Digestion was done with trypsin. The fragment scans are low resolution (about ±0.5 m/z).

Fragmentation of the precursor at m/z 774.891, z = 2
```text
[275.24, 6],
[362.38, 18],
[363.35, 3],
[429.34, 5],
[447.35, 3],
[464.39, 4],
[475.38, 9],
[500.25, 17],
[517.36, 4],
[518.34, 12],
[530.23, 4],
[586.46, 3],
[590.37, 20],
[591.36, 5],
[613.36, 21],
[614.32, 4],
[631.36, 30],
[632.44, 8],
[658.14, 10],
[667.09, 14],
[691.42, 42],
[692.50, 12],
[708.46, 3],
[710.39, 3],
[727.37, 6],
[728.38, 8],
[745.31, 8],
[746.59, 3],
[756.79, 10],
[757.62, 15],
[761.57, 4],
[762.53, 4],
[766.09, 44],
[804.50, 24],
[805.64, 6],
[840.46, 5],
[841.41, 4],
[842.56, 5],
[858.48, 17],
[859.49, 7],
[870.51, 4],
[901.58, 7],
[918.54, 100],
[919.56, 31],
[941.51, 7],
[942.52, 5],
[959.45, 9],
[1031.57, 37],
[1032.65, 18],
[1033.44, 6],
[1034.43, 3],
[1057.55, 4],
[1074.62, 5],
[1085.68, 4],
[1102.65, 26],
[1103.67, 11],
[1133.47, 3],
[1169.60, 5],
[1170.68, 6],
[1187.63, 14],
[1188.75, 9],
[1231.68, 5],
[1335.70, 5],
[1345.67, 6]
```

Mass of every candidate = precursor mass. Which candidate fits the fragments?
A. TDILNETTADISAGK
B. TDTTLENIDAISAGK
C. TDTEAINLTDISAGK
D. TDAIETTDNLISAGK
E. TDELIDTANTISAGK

Option C. Matched b and y ions by option: 10 for A, 8 for B, 20 for C, 10 for D and 9 for E.

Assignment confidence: very strong, 99%
Marked peaks: y3 275.24, y4 362.38, y5 475.38, y6 590.37, y7 691.42, y8 804.50, y9 918.54, y10 1031.57, y11 1102.65, y12 1231.68, y13 2+ 667.09, b4 447.35, b5 518.34, b6 631.36, b7 745.31, b8 858.48, b9 959.45, b10 1074.62, b11 1187.63, b13 1345.67, y9-NH3 901.58, y11-NH3 1085.68, y13-H2O 2+ 658.14, b4-H2O 429.34, b5-H2O 500.25, b6-H2O 613.36, b7-H2O 727.37, b7-NH3 728.38, b8-H2O 840.46, b9-H2O 941.51, b10-NH3 1057.55, b11-H2O 1169.60, b11-NH3 1170.68, p-H2O 2+ 766.09, y4 isotope 363.35, y6 isotope 591.36, b6 isotope 632.44, y7 isotope 692.50, y8 isotope 805.64, b8 isotope 859.49, y9 isotope 919.56, y10 isotope 1032.65, y11 isotope 1103.67, b11 isotope 1188.75